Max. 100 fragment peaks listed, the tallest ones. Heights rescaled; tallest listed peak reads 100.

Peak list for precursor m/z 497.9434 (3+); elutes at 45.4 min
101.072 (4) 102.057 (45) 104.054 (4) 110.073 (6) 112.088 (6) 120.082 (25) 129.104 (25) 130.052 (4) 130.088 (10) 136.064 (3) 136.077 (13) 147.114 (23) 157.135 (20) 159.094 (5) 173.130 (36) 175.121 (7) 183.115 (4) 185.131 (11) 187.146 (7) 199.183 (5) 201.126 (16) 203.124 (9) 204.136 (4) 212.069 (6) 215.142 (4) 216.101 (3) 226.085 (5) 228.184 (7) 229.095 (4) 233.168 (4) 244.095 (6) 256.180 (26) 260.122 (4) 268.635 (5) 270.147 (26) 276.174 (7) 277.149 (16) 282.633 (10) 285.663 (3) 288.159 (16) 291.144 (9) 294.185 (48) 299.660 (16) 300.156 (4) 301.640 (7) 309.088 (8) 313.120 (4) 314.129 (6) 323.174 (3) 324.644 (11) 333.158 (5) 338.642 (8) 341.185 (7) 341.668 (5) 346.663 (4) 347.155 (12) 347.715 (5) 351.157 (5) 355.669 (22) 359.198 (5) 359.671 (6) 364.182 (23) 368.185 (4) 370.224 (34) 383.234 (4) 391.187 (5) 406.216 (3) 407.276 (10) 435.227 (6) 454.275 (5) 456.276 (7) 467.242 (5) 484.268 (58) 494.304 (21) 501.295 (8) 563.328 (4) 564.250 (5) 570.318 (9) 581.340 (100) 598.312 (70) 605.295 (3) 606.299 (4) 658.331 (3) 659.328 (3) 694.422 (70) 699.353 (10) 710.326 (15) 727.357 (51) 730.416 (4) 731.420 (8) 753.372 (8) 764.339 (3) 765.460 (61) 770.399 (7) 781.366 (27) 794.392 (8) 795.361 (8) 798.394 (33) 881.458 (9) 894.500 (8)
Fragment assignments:
147.114 y1
294.185 y2
204.136 y3++
494.304 y4
581.340 y5
694.422 y6
347.715 y6++
765.460 y7
383.234 y7++
894.500 y8
256.180 b2
370.224 b3
484.268 b4
598.312 b5
299.660 b5++
727.357 b6
364.182 b6++
798.394 b7
129.104 y1-H2O
130.088 y1-NH3
276.174 y2-H2O
563.328 y5-H2O
467.242 b4-NH3
291.144 b5-NH3++
710.326 b6-NH3
355.669 b6-NH3++
781.366 b7-NH3
391.187 b7-NH3++
228.184 a2
456.276 a4
570.318 a5
770.399 a7
157.135 internal AI-CO
173.130 internal IS-CO
183.115 internal IS-H2O
185.131 internal AI
201.126 internal IS
216.101 internal NE-CO
226.085 internal NE-H2O
229.095 internal NN
244.095 internal NE
270.147 internal ISS-H2O
288.159 internal ISS
359.198 internal AISS
435.227 internal SSLF
102.057 Imm-E
112.088 Imm-R-NH3
120.082 Imm-F
First choice: RVNNNEAISSLFK
Confidence: confident
Modified residues: none
Calculated monoisotopic mass: 1490.7841 Da
Backbone bonds with an ion: 11 of 12
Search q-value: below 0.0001
Precursor neutral mass: 1490.808 Da

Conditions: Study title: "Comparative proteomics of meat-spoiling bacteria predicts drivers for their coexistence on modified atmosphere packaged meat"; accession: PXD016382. Peptides were produced with trypsin as the protease. Fragmentation: HCD; instrument: Q Exactive HF-X.